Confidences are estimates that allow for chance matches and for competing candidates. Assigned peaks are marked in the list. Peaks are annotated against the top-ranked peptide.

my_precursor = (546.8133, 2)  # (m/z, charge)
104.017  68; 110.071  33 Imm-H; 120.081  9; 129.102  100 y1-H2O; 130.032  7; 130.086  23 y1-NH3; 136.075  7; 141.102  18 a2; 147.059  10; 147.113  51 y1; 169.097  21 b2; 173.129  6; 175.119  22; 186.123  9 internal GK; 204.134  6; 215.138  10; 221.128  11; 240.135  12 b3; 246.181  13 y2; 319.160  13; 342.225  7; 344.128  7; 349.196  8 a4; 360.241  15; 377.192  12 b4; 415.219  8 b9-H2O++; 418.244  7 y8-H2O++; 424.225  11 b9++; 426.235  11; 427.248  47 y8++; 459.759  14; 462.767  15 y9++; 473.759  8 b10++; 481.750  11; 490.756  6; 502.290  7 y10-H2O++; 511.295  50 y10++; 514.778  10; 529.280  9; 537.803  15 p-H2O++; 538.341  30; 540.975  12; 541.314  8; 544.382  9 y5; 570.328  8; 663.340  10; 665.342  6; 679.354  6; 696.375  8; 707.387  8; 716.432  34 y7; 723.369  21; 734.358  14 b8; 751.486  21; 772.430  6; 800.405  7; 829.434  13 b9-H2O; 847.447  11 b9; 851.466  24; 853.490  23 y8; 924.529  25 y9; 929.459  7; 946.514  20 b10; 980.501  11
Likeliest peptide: APAHGDGKLVK - almost certain
Modifications: none
Monoisotopic mass: 1091.6087 Da
Intensity explained: 58%
Bonds covered: 8 of 10
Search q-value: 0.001
Source protein: Elongation factor G (fusA, B2UMU2)
Neutral mass: 1091.612 Da
Order taken from the database: G5-D6, G7-K8

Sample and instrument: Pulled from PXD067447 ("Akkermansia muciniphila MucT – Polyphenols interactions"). The origin of the sample is Akkermansia muciniphila ATCC BAA-835. Experimental condition: strain: MucT (ATCC BAA-835); material: cells; medium: basal medium; treatment: vehicle control; time: 21 h. Proteolytic enzyme: trypsin. Acquisition: HCD on Orbitrap Exploris 480.